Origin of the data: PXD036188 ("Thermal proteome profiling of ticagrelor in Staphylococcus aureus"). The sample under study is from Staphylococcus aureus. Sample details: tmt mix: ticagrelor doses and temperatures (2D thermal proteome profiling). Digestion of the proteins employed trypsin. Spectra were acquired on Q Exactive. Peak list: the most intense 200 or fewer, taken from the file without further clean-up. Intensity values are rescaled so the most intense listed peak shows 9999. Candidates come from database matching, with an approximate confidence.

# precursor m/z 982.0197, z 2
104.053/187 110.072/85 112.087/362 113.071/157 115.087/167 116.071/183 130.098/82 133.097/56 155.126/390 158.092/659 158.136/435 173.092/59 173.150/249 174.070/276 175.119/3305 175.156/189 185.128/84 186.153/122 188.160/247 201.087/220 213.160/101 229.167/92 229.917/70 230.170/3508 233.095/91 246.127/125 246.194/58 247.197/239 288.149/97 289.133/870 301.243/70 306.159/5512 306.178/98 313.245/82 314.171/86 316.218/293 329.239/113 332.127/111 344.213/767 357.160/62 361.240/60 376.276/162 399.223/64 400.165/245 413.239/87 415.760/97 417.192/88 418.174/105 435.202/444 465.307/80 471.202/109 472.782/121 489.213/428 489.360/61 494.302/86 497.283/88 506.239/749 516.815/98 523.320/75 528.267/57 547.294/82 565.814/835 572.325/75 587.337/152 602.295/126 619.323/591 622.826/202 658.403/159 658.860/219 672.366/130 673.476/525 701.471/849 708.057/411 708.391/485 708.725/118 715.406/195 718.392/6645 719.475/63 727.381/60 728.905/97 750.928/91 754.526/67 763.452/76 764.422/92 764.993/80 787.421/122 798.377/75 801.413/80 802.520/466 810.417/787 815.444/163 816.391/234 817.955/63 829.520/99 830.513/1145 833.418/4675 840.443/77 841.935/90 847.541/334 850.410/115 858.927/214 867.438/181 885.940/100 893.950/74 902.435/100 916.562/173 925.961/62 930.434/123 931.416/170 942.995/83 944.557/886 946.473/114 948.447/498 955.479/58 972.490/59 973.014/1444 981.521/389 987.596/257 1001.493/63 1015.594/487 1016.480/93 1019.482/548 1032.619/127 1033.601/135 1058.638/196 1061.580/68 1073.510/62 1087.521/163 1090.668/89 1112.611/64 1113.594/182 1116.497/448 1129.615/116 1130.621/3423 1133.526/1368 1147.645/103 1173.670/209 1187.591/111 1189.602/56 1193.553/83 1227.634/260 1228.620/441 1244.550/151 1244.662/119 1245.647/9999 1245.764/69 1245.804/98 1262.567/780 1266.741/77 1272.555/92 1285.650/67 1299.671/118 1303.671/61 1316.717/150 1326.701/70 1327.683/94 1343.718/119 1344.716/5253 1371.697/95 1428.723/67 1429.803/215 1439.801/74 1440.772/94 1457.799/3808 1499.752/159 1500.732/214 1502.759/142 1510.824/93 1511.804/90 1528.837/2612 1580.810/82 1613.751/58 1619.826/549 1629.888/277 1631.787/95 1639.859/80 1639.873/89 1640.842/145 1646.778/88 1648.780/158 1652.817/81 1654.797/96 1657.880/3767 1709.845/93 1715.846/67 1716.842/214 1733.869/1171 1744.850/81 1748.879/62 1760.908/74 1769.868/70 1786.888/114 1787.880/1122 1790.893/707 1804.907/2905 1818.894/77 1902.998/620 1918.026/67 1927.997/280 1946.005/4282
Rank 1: [+229.1629]-NK[+229.1629]ENADDVIAEMR - 99%
Formula: C76[13C]8H141N21[15N]2O28S; Precursor error: +0.1 ppm; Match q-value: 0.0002; Protein match: Serine--tRNA ligase (serS, P61083); Position in protein: 65-77; Protein's organism: Staphylococcus aureus; Order taken from the database: none
Annotated peaks: Imm-M at 104.053, Imm-R-17 at 112.087, y1-17 at 158.092, int(AE-28) at 173.092, y1 at 175.119, int(IA) at 185.128, int(AE) at 201.087, int(VI) at 213.160, tag ion at 230.170, y2-18 at 288.149, y2-17 at 289.133, y2 at 306.159, int(IAE) at 314.171, a1 at 316.218, int(AEM) at 332.127, b1 at 344.213, int(DVIA) at 399.223, int(VIAE) at 413.239, y3-18 at 417.192, y3-17 at 418.174, y3 at 435.202, y4-17 at 489.213, y4 at 506.239, b6^2 at 565.814, y5-17 at 602.295, y5 at 619.323, a2 at 673.476, b2 at 701.471, y6 at 718.392, y12-18^2 at 801.413, a3 at 802.520, y12^2 at 810.417, y7-17 at 816.391, b3 at 830.513, y7 at 833.418, a4 at 916.562, y8-18 at 930.434, y8-17 at 931.416, b4 at 944.557, y8 at 948.447, p-18^2 at 973.014, a5 at 987.596, b5 at 1015.594, y9 at 1019.482, b6-18 at 1112.611, b6-17 at 1113.594, y10-17 at 1116.497, b6 at 1130.621, y10 at 1133.526, b7-18 at 1227.634, b7-17 at 1228.620, y11-18 at 1244.550, b7 at 1245.647, y11 at 1262.567, a8 at 1316.717, b8-18 at 1326.701, b8-17 at 1327.683, b8 at 1344.716, a9 at 1429.803, b9-18 at 1439.801, b9-17 at 1440.772, b9 at 1457.799, b10-18 at 1510.824, b10-17 at 1511.804, b10 at 1528.837, y12 at 1619.826, a11 at 1629.888, b11-18 at 1639.873, b11-17 at 1640.842, b11 at 1657.880